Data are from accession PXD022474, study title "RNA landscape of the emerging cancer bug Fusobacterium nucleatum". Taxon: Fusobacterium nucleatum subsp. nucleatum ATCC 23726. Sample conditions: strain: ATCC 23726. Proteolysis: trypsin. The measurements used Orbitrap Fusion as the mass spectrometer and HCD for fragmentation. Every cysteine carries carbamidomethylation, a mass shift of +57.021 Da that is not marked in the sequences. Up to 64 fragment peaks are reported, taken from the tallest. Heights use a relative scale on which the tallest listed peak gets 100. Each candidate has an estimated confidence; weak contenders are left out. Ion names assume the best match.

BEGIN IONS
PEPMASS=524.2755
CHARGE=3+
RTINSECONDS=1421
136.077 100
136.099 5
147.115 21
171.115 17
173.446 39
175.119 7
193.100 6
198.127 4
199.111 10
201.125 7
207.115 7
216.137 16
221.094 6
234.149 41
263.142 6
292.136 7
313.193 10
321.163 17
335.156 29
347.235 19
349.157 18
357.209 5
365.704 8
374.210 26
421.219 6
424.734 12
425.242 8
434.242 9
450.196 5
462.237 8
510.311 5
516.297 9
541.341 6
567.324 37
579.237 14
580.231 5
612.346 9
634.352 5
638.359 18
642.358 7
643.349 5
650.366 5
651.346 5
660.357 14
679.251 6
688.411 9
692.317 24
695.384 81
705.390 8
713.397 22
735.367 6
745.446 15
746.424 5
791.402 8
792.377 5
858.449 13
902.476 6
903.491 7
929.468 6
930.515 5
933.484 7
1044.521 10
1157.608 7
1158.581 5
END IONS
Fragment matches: 147.115 [y_1+ +K], 234.149 [y_2+ +S], 347.235 [y_3+ +I], 567.324 [y_5+ +GY], 638.359 [y_6+ +A], 695.384 [y_7+ +G], 858.449 [y_8+ +Y], 1044.521 [y_10+ +DA], 1157.608 [y_11+ +I], 643.349 [y_12++ +K], 199.111 [b_2+ +TP], 642.358 [b_6+], 713.397 [b_7+ +A], 933.484 [b_9+ +YG], 216.137 [y_2-H2O+], 421.219 [y_8-NH3++], 634.352 [y_12-H2O++], 660.357 [b_13-H2O++], 171.115 [a_2+], 193.100 [YG-CO internal], 201.125 [IS internal], 221.094 [YG internal], 292.136 [AYG internal], 313.193 [PSK internal], 349.157 [YGAG internal], 612.346 [PSKIDA internal], 136.077 [imm Y]
Rank 1: TPSKIDAYGAGYISK
Estimated probability: 99%
PTMs: none | Molecular formula: C71H111N17O23 | Error: +0.5 ppm | Bond coverage: 12 of 14 | Source protein: Formate acetyltransferase (pflB, D5RDZ7) | Observed mass: 1569.805 Da | Order not shown by the fragments: T1-P2, G11-Y12